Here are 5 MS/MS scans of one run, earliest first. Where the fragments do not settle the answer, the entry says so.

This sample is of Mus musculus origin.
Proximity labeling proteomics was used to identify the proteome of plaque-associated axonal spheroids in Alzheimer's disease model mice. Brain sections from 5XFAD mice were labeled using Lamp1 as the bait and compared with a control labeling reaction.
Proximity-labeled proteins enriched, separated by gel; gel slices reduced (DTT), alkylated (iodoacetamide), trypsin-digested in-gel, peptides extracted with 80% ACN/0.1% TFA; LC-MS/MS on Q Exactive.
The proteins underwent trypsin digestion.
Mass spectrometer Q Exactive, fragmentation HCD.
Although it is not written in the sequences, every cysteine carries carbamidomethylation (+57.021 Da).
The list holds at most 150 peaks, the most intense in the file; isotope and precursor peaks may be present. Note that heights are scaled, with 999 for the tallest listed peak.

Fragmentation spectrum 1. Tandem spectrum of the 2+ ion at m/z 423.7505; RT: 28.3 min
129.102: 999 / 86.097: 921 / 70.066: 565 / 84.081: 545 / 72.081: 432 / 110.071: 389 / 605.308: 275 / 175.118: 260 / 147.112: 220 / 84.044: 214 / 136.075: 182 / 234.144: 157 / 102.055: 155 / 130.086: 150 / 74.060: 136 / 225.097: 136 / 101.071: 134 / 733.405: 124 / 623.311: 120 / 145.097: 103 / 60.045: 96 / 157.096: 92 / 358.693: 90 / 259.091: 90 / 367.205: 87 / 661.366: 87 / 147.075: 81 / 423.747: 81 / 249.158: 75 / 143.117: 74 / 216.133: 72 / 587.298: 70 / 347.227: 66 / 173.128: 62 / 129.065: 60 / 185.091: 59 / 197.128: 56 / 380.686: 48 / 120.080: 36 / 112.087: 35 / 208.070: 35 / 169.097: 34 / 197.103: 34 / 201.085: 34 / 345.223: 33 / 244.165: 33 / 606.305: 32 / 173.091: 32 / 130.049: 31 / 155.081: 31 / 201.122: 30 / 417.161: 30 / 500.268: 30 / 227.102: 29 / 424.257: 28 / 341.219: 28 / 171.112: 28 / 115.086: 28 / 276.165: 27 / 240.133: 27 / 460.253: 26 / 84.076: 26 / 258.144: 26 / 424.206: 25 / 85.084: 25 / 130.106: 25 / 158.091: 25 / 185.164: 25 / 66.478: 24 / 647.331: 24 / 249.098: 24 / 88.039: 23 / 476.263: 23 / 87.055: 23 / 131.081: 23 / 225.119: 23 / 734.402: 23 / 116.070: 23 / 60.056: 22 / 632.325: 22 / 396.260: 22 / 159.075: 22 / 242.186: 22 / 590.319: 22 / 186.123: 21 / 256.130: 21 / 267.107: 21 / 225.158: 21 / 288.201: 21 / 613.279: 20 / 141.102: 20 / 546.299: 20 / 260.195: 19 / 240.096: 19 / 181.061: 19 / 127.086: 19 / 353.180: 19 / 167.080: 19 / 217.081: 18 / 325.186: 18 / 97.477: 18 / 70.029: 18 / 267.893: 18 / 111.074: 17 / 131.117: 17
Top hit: LKEEISK
Est. probability: 0.90
Lower-ranked matches: nothing close
Modifications: none
Precursor neutral mass: 845.486 Da
Fragment assignments: 60.045 (immonium S) | 84.044 (immonium E-H2O) | 84.081 (immonium K-NH3) | 85.084 (immonium K-NH3 M+1) | 86.097 (immonium L/I) | 102.055 (immonium E) | 129.102 (y1-H2O) | 130.086 (y1-NH3) | 130.106 (y1-H2O M+1) | 147.112 (y1) | 216.133 (y2-H2O) | 225.158 (b2-NH3) | 234.144 (y2) | 242.186 (b2) | 347.227 (y3) | 358.693 (y6-NH3^2) | 367.205 (y6^2) | 423.747 (prec^2) | 476.263 (y4) | 500.268 (b4) | 587.298 (y5-H2O) | 605.308 (y5) | 733.405 (y6) | 734.402 (y6 M+1)

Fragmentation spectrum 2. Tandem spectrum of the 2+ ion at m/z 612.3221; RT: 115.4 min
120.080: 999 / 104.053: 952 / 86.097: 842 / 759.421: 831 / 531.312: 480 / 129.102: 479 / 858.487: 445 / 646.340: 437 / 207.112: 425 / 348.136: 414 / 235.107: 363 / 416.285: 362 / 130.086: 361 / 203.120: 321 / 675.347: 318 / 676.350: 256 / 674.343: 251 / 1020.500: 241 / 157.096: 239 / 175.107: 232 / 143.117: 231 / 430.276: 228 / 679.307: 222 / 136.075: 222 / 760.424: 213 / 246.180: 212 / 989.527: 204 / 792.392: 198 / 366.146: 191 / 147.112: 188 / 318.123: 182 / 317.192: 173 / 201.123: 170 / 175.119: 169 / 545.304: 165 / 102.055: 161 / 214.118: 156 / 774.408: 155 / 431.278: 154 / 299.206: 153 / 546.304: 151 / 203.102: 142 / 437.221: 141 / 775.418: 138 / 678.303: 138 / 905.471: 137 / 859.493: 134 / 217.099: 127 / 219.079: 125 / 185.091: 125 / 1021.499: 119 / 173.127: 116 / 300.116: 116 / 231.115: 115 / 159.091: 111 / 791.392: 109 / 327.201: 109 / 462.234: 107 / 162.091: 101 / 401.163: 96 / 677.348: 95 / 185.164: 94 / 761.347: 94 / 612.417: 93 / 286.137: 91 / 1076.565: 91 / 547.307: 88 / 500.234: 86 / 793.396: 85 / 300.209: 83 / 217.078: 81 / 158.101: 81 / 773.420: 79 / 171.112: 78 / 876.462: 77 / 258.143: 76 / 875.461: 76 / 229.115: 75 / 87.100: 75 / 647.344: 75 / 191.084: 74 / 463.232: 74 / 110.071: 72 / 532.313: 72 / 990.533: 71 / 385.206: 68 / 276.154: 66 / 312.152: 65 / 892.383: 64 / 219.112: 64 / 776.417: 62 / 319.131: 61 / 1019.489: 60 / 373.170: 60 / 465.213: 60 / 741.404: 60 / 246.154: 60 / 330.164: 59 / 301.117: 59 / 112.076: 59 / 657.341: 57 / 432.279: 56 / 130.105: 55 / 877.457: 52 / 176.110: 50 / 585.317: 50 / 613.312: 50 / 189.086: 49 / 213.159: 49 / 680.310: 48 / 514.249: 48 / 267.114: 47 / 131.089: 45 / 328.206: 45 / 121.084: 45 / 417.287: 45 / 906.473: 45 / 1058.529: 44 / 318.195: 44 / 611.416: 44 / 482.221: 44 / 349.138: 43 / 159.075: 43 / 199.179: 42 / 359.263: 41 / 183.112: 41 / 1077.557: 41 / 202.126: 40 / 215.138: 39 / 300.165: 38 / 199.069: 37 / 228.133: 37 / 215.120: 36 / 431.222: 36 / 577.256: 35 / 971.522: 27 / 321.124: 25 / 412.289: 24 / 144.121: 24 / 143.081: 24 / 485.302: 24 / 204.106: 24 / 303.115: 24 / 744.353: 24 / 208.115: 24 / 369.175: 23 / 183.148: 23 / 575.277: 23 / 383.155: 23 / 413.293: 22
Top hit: FSNIDKSWVK
Est. probability: 0.60
Lower-ranked matches: anything else (0.40)
Precursor neutral mass: 1222.630 Da
Fragment assignments: 86.097 (immonium L/I) | 87.100 (immonium L/I M+1) | 120.080 (immonium F) | 121.084 (immonium F M+1) | 129.102 (y1-H2O) | 130.086 (y1-NH3) | 130.105 (y1-H2O M+1) | 131.089 (y1-NH3 M+1) | 147.112 (y1) | 159.091 (immonium W) | 207.112 (a2) | 208.115 (a2 M+1) | 217.099 (b2-H2O) | 235.107 (b2) | 246.180 (y2) | 462.234 (b4) | 577.256 (b5) | 792.392 (b7) | 793.396 (b7 M+1) | 971.522 (y8-H2O) | 989.527 (y8) | 990.533 (y8 M+1) | 1076.565 (y9)

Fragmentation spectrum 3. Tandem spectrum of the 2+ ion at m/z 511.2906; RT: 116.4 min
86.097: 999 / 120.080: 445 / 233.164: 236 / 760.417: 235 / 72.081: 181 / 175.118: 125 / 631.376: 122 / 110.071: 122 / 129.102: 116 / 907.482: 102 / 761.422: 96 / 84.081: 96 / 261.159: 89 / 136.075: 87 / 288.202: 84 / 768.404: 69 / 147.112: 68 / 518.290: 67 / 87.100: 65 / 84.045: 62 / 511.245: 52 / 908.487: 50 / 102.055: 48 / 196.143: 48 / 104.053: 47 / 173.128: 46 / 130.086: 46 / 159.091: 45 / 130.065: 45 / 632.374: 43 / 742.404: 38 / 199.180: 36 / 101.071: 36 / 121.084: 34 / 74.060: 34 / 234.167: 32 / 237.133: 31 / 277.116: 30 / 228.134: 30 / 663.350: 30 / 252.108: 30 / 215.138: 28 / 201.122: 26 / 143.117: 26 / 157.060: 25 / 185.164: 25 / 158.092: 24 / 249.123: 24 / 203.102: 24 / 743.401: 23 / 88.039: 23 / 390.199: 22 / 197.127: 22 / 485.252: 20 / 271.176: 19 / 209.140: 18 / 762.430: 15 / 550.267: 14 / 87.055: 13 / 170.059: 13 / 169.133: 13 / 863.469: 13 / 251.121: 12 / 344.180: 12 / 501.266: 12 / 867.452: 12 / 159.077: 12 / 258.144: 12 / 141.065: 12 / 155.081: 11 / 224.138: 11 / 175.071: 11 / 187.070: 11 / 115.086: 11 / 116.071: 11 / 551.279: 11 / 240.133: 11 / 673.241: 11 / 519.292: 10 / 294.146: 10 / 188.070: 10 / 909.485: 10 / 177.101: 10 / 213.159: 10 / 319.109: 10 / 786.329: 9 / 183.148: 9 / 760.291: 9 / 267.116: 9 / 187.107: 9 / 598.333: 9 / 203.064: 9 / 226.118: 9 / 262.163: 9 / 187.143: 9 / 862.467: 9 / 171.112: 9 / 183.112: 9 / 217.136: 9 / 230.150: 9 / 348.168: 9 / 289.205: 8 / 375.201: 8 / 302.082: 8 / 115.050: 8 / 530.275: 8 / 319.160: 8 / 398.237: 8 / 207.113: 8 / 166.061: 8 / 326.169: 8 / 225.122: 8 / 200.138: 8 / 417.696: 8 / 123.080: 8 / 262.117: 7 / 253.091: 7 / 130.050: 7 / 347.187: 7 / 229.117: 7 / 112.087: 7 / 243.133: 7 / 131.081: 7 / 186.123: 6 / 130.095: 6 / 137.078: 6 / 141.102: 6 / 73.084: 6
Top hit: not identified
Precursor neutral mass: 1020.567 Da

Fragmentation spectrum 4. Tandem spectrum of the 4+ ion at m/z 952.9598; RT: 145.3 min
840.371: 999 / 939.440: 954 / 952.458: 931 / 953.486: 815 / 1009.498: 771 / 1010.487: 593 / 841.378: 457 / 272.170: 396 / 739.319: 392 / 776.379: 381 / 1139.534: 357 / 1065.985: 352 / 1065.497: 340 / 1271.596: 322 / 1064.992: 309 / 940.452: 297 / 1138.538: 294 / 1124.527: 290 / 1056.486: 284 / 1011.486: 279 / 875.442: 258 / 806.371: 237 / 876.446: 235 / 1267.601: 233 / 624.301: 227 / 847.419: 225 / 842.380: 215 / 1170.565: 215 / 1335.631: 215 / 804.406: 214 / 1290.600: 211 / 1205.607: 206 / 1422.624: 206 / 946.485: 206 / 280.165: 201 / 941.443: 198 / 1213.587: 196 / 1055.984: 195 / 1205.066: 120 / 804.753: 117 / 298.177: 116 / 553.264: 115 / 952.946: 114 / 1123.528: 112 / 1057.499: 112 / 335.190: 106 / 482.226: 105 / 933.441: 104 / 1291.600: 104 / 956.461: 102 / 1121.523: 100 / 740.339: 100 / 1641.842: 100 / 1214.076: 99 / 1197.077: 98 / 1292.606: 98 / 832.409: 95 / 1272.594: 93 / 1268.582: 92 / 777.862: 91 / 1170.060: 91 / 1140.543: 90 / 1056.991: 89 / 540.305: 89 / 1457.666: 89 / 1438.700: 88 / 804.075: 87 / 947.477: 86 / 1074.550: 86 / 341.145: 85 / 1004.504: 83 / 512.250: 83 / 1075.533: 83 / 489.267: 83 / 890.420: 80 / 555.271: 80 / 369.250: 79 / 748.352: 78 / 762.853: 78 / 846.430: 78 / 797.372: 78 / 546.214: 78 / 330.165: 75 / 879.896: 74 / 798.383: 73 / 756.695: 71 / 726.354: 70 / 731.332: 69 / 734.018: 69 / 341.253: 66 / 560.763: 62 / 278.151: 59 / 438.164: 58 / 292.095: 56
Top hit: not identified
Precursor neutral mass: 3807.810 Da

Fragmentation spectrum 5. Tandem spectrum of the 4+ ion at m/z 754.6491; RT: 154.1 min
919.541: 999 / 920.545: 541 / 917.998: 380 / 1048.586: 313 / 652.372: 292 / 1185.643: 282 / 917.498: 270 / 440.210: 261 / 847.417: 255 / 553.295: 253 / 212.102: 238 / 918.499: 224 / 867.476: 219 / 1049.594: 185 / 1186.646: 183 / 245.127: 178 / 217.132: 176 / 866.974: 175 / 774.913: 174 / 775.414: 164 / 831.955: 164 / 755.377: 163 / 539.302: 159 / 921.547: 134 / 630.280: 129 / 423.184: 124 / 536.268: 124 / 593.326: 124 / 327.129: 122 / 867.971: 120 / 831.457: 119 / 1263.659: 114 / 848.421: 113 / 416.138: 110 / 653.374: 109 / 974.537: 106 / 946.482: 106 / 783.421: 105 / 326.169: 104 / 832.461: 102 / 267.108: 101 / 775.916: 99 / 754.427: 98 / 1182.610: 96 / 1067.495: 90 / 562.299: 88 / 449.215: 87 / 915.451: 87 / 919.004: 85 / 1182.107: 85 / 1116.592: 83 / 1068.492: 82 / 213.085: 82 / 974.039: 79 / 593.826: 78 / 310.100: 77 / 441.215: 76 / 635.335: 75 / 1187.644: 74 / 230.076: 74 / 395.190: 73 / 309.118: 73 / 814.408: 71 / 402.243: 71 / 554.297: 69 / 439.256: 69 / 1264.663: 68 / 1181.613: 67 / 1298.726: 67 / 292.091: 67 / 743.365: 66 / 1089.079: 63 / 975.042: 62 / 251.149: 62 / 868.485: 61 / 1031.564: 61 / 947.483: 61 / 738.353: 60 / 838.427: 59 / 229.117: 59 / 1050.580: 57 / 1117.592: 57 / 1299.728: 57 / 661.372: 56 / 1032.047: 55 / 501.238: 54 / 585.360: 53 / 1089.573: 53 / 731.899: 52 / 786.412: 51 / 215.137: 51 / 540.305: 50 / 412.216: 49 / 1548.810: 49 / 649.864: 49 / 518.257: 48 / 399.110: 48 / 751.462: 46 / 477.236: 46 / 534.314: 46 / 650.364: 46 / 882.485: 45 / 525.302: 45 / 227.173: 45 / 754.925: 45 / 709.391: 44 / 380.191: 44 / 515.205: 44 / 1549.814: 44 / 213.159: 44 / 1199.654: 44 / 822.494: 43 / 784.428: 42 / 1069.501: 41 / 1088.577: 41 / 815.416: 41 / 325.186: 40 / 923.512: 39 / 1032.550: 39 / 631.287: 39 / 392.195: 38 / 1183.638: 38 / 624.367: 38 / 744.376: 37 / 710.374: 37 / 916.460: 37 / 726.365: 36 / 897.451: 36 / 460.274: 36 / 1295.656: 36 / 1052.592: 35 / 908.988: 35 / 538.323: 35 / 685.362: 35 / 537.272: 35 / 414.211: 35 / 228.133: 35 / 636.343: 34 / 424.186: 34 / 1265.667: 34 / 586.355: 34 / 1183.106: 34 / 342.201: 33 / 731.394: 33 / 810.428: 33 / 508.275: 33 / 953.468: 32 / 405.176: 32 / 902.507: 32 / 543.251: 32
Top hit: unassigned
Precursor neutral mass: 3014.567 Da